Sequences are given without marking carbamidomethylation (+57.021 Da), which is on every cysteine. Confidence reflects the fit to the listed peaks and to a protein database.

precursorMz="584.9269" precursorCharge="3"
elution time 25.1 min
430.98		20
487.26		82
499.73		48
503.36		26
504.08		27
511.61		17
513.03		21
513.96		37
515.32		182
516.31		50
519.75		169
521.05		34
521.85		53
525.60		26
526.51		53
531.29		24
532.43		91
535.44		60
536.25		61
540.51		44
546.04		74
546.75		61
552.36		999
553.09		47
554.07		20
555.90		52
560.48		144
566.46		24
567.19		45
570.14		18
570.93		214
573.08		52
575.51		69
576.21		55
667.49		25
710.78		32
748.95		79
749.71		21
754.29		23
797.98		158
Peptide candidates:
1. SASSSSRKS[Phospho]LS[Phospho]PGVSR [35%]
2. SASSSS[Phospho]RKSLS[Phospho]PGVSR [30%]
3. SASSS[Phospho]SRKSLS[Phospho]PGVSR [20%]
4. SASS[Phospho]SSRKSLS[Phospho]PGVSR [5%]
The doubt is over which residue is modified.
Protein match: Apoptotic chromatin condensation inducer in the nucleus (Acin1, Q9JIX8) | Location: 647-662 | Organism: Mus musculus | Measured neutral mass: 1751.759 Da
Annotated peaks for the first candidate: 487.26 (b10-H3PO4^2+), 515.32 (y5), 516.31 (y5 isotope), 532.43 (y14^3+), 552.36 (precursor-H3PO4^3+), 570.93 (b11-H3PO4^2+), 797.98 (y14^2+)

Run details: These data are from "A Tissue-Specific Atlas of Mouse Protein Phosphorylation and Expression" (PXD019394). The sample was taken from Mus musculus. Recorded for this sample: run type: fraction series; material: testis; extract: phosphopeptides, SCX-IMAC enrichment; fraction: 11. Cleavage enzyme: trypsin. Acquisition: CID on LTQ Orbitrap. Fragment tolerance: 0.5 m/z.